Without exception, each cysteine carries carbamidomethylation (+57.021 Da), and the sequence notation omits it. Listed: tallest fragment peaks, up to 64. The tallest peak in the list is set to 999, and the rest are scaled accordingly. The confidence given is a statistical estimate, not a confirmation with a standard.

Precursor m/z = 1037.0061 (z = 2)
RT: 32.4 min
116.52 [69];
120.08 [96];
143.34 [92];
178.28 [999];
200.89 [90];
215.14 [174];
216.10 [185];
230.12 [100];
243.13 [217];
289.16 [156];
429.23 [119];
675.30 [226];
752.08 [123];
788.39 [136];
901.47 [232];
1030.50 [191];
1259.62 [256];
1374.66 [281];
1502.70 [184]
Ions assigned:
289.16 → y2
675.30 → y5
788.39 → y6
901.47 → y7
1030.50 → y8
1259.62 → y10
1374.66 → y11
1502.70 → y12
243.13 → b2
215.14 → a2
216.10 → int. SQ
Candidate: LESQLQDTQELLQEENR (confident, 99%)
Mods: none; Elemental formula: C85H141N25O35; Calculated mass: 2072.0022 Da; Cleavages seen: 9 of 16; Organism: Homo sapiens; Precursor neutral mass: 2071.998 Da; Peptide ends: one end was not made by the enzyme

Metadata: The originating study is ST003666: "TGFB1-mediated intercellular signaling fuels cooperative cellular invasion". The sample was obtained from Homo sapiens. Experimental condition: material: conditioned medium; strain: follower subpopulation. The proteins underwent trypsin digestion. The fragmentation method was HCD, and the measurements were made on Thermo Orbitrap Fusion Lumos Tribrid.